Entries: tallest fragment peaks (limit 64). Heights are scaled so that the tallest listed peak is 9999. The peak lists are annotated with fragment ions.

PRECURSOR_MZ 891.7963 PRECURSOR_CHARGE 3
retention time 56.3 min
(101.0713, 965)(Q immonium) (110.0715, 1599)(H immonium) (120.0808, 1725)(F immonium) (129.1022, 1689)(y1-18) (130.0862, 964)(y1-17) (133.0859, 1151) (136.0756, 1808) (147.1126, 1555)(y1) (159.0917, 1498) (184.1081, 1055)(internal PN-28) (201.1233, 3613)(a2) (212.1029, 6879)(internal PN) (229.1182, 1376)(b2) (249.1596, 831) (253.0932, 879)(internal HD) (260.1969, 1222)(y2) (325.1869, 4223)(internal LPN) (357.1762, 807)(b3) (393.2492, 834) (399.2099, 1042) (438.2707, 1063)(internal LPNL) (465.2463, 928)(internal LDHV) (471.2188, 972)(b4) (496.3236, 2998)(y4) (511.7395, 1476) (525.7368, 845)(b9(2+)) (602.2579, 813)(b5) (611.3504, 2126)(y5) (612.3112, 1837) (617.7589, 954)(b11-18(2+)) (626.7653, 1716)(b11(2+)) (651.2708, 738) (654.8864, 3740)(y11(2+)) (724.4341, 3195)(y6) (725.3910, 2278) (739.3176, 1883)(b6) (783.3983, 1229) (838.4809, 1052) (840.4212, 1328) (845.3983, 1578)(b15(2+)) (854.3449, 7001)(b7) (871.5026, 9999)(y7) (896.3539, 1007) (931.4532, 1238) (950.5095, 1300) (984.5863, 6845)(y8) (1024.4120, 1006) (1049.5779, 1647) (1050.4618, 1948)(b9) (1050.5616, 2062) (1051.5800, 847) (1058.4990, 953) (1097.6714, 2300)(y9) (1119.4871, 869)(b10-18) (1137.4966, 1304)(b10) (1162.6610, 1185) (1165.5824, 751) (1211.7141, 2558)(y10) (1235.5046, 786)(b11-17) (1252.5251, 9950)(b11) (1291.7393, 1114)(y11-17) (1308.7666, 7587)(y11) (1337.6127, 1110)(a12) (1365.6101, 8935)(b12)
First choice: DIQNMHDPVSDLPNLLFLDHVLK
Assignment confidence: confident
Mods: none
Precursor error: +1.4 ppm
Protein: Nebulette (NEBL, O76041)
Location: 272-294
Organism: Homo sapiens
Residues whose order the peaks leave open: D1-I2, P8-V9, H20-V21

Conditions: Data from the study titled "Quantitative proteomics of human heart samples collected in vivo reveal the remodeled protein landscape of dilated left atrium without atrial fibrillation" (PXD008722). Sample source (organism): Homo sapiens. Sample details: material: right atrium biopsy; clinical group: mitral valve regurgitation; fraction: 5. Digested with trypsin. Fragmentation: HCD; instrument: Q Exactive.